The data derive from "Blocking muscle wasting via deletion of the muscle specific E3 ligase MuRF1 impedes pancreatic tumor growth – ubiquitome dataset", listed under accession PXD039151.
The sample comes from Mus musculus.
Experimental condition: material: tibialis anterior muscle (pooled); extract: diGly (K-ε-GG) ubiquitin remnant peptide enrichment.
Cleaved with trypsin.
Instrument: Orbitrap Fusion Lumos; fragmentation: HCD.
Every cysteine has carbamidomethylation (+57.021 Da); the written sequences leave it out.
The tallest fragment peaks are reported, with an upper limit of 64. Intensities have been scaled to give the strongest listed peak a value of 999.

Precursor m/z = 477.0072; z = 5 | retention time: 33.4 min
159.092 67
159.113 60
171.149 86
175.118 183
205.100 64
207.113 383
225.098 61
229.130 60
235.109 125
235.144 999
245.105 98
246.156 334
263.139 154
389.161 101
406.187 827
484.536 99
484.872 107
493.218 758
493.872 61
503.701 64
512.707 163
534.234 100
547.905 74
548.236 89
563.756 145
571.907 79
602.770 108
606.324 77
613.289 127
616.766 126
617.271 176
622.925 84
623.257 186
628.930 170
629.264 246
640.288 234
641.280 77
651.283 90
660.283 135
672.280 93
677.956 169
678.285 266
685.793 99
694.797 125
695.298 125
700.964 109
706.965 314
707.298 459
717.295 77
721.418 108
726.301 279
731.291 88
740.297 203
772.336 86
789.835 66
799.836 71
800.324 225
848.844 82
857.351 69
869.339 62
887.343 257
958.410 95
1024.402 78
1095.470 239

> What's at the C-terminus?
Arginine [R].

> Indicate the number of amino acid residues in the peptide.
A total of 18 residues.

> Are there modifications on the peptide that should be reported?
No, none.

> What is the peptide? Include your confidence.
YVSFEDRHWHHSCFSCAR
ID confidence: 0.99

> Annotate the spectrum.
* 175.118 = y1
* 246.156 = y2
* 406.187 = y3
* 493.218 = y4
* 640.288 = y5
* 800.324 = y6
* 887.343 = y7
* 1024.402 = y8
* 512.707 = y8(2+)
* 628.930 = y14(3+)
* 677.956 = y15(3+)
* 706.965 = y16(3+)
* 263.139 = b2
* 229.130 = y2-17
* 389.161 = y3-17
* 623.257 = y5-17
* 869.339 = y7-18
* 503.701 = y8-18(2+)
* 235.144 = a2
* 207.113 = int SF-28
* 225.098 = int HS
* 235.109 = int SF
* 548.236 = int WHHS
* 159.092 = immonium W
* 629.264 = y14(3+) iso1
* 678.285 = y15(3+) iso1
* 707.298 = y16(3+) iso1

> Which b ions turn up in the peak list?
b2.

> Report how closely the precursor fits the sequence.
Calculation gives m/z 477.0076, hence an error of -0.8 ppm.

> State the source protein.
Four and a half LIM domains protein 3 (Fhl3, Q9R059), residues 245 to 262.